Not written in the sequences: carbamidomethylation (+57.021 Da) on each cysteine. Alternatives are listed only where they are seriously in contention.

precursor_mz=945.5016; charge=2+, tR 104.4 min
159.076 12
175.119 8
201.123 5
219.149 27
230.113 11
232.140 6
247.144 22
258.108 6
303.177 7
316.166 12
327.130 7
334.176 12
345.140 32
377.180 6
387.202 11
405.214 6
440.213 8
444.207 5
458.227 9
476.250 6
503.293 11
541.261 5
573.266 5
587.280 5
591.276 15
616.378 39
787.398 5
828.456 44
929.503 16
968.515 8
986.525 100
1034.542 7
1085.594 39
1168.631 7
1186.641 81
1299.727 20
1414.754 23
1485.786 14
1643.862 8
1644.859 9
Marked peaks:
m/z 175.119: y1
m/z 232.140: y2
m/z 303.177: y3
m/z 503.293: y5
m/z 616.378: y6
m/z 828.456: y8
m/z 929.503: y9
m/z 986.525: y10
m/z 1085.594: y11
m/z 1186.641: y12
m/z 1299.727: y13
m/z 1414.754: y14
m/z 1485.786: y15
m/z 1643.862: y17
m/z 247.144: b2
m/z 334.176: b3
m/z 405.214: b4
m/z 476.250: b5
m/z 591.276: b6
m/z 968.515: y10-18
m/z 1168.631: y12-18
m/z 316.166: b3-18
m/z 387.202: b4-18
m/z 573.266: b6-18
m/z 787.398: b8-18
m/z 219.149: a2
m/z 159.076: internal SA
m/z 201.123: internal TV
m/z 230.113: internal SAA
m/z 258.108: internal AAD
m/z 345.140: internal SAAD
m/z 1644.859: y17 isotope
First choice: FVSAADITVGTPDISLAGR
Match confidence: firm, 99%
Calculated monoisotopic mass: 1888.9894 Da
Precursor mass error: -0.4 ppm
Share of listed intensity explained: 92%
Backbone bonds with an ion: 15 of 18
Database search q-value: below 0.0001
Neutral mass: 1888.989 Da

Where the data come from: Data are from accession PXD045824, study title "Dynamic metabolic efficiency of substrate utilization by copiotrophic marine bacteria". The study covers Alteromonas macleodii and Ruegeria pomeroyi DSS-3. Sample details: strain: DSS-3; material: cells; medium: glucose + acetate. Protease used: trypsin. Data were collected on Orbitrap Fusion.